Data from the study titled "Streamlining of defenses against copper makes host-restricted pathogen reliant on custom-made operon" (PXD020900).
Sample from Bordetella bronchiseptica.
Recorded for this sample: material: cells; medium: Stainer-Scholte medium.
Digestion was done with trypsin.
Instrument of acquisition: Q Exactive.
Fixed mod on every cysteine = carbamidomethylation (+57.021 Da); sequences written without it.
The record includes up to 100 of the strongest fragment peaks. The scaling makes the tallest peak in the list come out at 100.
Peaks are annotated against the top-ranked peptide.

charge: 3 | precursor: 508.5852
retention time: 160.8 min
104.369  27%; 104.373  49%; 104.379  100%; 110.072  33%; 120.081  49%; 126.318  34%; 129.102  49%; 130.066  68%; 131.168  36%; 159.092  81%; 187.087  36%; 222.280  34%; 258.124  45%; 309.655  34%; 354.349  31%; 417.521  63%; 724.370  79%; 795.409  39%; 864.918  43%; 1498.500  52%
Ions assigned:
m/z 724.370: y7
m/z 795.409: y8 +A
m/z 258.124: b2 +AW
m/z 159.092: imm(W)
Best hit: AWDAWVAPGNSPPR [low, 60%]
Neutral mass: 1522.734 Da